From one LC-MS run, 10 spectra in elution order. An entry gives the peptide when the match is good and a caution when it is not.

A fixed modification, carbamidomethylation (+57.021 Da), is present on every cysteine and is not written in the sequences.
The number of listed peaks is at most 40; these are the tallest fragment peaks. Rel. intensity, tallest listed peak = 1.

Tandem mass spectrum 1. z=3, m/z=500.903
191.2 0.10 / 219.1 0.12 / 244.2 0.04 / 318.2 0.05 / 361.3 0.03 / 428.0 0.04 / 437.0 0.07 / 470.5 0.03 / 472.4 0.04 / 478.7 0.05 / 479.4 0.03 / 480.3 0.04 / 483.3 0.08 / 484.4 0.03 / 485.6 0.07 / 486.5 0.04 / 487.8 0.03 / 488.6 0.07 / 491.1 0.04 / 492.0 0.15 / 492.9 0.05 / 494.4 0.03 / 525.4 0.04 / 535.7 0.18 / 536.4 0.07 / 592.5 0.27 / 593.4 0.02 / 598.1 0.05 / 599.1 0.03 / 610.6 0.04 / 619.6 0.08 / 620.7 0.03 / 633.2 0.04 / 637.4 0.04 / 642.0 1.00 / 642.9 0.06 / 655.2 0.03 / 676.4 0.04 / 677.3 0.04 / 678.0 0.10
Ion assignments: 535.7 y8 2+; 592.5 y9 2+ +I; 642.0 y10 2+ +V; 219.1 b2 +FA; 318.2 b3 +V; 678.0 b11 2+; 191.2 a2
First choice: FAVIYCGN(deam)HQYK (50%); else FAVIYCGNHQ(deam)YK (25%)
Measured neutral mass: 1499.687 Da

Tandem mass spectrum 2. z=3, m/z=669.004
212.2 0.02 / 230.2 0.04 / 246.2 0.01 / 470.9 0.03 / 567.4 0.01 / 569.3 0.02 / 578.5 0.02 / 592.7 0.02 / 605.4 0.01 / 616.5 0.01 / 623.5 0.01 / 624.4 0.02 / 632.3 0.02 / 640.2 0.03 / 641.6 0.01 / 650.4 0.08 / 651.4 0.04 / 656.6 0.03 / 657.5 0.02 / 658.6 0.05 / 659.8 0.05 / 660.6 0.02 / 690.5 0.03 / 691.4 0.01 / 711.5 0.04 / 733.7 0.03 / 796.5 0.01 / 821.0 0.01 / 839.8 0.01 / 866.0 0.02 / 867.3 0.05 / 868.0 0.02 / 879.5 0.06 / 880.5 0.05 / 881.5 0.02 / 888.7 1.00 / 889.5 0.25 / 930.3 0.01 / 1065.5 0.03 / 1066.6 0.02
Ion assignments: 690.5 y6; 1065.5 y9 +MLM; 888.7 y15 2+; 230.2 b2 +TK; 470.9 b8 2+; 658.6 b11 2+ +MLM; 879.5 y15-H2O 2+; 212.2 b2-H2O; 691.4 y6 13C; 1066.6 y9 13C
First choice: TKPSKPWN(deam)MLMPTMDVK (90%)
Molecular formula: C89H145N21O25S3; Calculated mass: 2003.9883 Da; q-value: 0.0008; Protein match: Large ribosomal subunit protein uL4m (Tb11.02.3810, Q385G8); Measured neutral mass: 2003.990 Da

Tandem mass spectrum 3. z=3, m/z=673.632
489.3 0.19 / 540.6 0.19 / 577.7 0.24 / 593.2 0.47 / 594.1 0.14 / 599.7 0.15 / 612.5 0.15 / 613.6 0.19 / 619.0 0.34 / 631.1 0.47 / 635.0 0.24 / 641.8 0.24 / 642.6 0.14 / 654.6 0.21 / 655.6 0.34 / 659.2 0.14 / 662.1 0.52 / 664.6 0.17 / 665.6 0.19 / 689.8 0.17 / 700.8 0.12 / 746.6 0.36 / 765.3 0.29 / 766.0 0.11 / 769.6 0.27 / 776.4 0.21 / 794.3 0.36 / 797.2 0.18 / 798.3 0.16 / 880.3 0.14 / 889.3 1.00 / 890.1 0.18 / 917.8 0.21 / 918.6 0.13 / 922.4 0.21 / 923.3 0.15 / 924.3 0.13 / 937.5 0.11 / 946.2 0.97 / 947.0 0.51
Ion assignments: 654.6 y10 2+; 689.8 y11 2+ +A; 746.6 y12 2+ +L; 797.2 y13 2+ +T; 889.3 y15 2+ +PS; 917.8 y16 2+ +G; 946.2 y17 2+ +G
First choice: GAGGPSTLASYLQDTENCR with a sodium ion in place of a proton (+21.982 Da); the site is not settled (90%)
Protein match: RNA-editing substrate-binding complex 5 protein domain-containing protein (Tb10.389.1910, Q389F5); Measured neutral mass: 2017.874 Da

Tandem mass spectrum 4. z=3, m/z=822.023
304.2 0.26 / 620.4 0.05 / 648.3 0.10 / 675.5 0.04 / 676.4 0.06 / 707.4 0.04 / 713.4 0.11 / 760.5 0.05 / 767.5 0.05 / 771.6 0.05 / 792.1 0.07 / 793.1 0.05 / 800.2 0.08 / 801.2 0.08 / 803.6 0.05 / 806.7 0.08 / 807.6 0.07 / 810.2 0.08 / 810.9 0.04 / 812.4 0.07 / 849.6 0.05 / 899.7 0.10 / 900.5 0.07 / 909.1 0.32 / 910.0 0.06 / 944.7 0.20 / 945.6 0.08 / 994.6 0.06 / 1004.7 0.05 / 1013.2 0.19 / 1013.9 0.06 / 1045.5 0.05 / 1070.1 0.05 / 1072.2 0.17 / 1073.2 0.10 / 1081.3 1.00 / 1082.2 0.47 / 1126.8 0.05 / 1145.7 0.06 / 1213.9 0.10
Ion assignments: no ion series assigned
First choice: unassigned
Measured neutral mass: 2463.047 Da

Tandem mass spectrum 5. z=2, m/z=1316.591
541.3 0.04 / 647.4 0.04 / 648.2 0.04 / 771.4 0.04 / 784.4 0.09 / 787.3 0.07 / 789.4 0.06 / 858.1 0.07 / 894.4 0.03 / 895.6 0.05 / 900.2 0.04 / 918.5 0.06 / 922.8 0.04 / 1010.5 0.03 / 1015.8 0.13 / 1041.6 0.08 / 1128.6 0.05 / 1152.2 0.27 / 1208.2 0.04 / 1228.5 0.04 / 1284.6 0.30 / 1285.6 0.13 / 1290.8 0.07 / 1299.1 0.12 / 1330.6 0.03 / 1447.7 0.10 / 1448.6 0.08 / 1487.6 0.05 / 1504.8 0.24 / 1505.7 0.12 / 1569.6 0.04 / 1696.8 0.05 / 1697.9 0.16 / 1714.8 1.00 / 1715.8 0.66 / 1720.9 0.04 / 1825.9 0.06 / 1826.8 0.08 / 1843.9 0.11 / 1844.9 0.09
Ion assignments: 647.4 y5; 784.4 y6 +H; 1041.6 y8 +EQ; 1284.6 y10 +GW; 1447.7 y11 +Y; 1504.8 y12 +G; 1714.8 y14 +PL; 858.1 y14 2+; 1843.9 y15 +E; 1015.8 y16 2+ +W; 1152.2 y18 2+ +SW; 789.4 b6; 918.5 b7 +E; 1128.6 b9 +PL; 1720.9 b14; 894.4 y7-H2O; 895.6 y7-NH3; 1487.6 y12-NH3; 1696.8 y14-H2O; 1697.9 y14-NH3; 1825.9 y15-H2O; 1826.8 y15-NH3; 771.4 b6-H2O; 1330.6 b11-H2O; 1285.6 y10 13C; 1448.6 y11 13C; 1505.7 y12 13C; 1715.8 y14 13C; 1844.9 y15 13C
First choice: LSESWWEPLGYGWEQHNEEQK (99%)
Molecular formula: C120H162N30O38; Calculated mass: 2631.1666 Da; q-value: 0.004; Protein match: Uncharacterized protein (Tb08.5H5.480, Q57UJ2); Measured neutral mass: 2631.167 Da

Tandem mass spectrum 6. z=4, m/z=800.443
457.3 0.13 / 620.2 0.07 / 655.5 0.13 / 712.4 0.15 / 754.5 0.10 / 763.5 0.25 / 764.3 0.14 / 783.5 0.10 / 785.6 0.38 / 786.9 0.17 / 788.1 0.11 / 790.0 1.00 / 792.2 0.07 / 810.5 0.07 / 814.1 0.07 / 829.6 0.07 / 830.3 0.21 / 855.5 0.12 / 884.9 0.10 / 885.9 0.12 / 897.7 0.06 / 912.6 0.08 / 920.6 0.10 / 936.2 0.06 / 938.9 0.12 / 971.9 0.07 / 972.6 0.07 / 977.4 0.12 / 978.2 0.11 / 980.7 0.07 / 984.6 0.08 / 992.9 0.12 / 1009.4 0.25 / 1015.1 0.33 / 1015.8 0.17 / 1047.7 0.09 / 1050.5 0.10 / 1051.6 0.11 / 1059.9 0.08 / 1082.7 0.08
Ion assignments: no ion series assigned
First choice: unknown
Measured neutral mass: 3197.743 Da

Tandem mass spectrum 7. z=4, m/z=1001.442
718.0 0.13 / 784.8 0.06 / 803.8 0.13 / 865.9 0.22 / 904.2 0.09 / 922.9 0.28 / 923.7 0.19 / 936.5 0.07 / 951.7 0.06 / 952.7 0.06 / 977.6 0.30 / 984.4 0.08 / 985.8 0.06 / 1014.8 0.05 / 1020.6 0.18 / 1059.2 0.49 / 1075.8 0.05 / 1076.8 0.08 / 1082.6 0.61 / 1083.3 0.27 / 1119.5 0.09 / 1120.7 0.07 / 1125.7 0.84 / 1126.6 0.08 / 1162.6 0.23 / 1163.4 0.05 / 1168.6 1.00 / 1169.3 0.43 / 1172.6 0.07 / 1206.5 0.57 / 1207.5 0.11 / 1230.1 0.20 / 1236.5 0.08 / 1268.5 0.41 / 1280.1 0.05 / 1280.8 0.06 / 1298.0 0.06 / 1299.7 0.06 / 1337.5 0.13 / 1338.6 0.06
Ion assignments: no ion series assigned
First choice: no peptide assigned
Measured neutral mass: 4001.739 Da

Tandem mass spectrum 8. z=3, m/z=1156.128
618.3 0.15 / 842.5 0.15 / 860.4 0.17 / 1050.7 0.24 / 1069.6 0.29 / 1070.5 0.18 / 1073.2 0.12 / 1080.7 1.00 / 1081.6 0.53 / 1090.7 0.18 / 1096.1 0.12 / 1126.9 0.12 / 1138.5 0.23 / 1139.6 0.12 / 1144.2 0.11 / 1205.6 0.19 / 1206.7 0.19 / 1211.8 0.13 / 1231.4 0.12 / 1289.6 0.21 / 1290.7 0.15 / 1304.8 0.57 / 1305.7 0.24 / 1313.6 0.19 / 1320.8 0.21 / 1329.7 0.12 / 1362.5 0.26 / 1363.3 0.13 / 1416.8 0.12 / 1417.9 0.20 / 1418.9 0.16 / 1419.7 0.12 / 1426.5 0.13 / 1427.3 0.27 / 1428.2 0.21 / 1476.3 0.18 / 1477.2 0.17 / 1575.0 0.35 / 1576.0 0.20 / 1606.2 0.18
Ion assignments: no ion series assigned
First choice: unknown
Measured neutral mass: 3465.362 Da

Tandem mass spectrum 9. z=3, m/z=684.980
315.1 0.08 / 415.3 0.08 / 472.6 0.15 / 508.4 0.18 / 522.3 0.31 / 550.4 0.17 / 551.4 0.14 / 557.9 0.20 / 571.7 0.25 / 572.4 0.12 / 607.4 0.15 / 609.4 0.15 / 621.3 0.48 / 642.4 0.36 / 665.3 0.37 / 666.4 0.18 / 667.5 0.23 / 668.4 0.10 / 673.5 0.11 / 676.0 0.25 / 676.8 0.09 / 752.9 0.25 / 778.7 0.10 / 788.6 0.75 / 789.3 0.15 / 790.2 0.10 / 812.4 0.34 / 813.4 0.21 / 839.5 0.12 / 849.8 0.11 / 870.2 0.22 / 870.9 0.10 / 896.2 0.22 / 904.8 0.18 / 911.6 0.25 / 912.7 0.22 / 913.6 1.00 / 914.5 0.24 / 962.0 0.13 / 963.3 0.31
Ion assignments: 550.4 y4; 665.3 y5 +D; 812.4 y6 +F; 911.6 y7 +V; 788.6 y13 2+; 870.2 y14 2+ +Y; 913.6 y15 2+ +S; 963.3 y16 2+ +V; 315.1 b4; 415.3 b8 2+; 472.6 b9 2+ +D; 522.3 b10 2+ +V; 571.7 b11 2+ +V; 621.3 b12 2+ +V; 666.4 y5 13C; 813.4 y6 13C
First choice: GAVSYPSEDVVVFDEVFR plus a calcium ion in place of two protons (+37.947 Da), site not determined (40%)
Measured neutral mass: 2051.918 Da

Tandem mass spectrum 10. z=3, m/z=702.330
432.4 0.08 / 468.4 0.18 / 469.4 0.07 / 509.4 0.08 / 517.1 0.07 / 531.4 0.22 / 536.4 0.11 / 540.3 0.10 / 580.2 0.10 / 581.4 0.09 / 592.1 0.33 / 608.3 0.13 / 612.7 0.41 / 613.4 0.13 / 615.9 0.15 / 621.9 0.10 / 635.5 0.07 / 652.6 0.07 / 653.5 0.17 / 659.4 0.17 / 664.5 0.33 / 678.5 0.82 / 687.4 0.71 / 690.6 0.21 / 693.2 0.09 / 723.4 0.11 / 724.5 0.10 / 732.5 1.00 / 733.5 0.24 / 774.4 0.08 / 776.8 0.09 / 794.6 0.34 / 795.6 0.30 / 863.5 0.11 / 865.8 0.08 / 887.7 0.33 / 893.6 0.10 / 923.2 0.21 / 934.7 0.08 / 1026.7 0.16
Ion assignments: 536.4 y4; 635.5 y5 +V; 732.5 y6 +P; 863.5 y7 +M; 432.4 y7 2+; 1026.7 y8 +Y; 774.4 y12 2+; 887.7 y14 2+ +PE; 923.2 y15 2+ +A; 621.9 b10 2+; 687.4 b11 2+ +M; 531.4 b9-H2O 2+; 612.7 b10-H2O 2+; 678.5 b11-H2O 2+; 540.3 b9 2+ or b5-H2O; 733.5 y6 13C
First choice: EMAPELQLEYMPVLFTR with a calcium ion in place of two protons (+37.947 Da); the site is not settled (90%)
Protein match: Uncharacterized protein (Tb06.4F7.230, Q586A6); Measured neutral mass: 2103.968 Da

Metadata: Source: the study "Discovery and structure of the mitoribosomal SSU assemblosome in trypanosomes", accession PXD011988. Derived from Trypanosoma brucei brucei TREU927. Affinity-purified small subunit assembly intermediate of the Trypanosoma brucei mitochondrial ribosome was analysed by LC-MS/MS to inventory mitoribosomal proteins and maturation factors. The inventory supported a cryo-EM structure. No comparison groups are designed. Conditions of this sample: strain: TREU927; material: affinity-purified mitoribosomal small subunit assembly intermediate. Enzymatic digestion was performed using trypsin. Tandem mass spectra were obtained on LTQ Orbitrap Elite. Low-resolution MS/MS; allow 0.5 m/z on fragment masses.